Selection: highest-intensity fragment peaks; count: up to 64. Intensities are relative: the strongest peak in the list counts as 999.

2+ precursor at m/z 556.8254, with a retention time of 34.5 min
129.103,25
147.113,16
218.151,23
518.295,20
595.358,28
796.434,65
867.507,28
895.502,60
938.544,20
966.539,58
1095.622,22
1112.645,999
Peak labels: 147.113 [y1+] | 218.151 [y2+] | 518.295 [y6+] | 595.358 [b5+] | 796.434 [b8+] | 895.502 [b9+] | 966.539 [b10+] | 129.103 [y1-H2O+] | 867.507 [a9+] | 938.544 [a10+] | 1112.645 [precursor+]
Peptide matches:
* RILPDSGGVAK, 0.90
Chemical formula: C48H85N15O15
Mass error: +1.2 ppm
Matched intensity: 98%
Backbone bonds with an ion: 4 of 10
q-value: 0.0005
Source protein: CCR4-NOT transcription complex subunit 1 (CNOT1, A5YKK6)
Protein's organism: Homo sapiens
Neutral mass: 1111.636 Da
Order not shown by the fragments: R1-D5, S6-G8

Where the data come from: The sample material stems from Homo sapiens. Immunopeptidomics of the human ECN90 beta-cell line, resting or exposed to interferon-alpha, to see how the cytokine changes the HLA class I peptide repertoire. Only interferon-alpha-treated runs are present in this subset, with biological replicates split into odd and even HPLC fractions. Recorded for this sample: strain: ECN90 beta-cell line; material: pancreatic beta cells; treatment: interferon-alpha; fraction: even HPLC fractions pool. Digestion protocol: none (no protease). Which instrument? Q Exactive HF.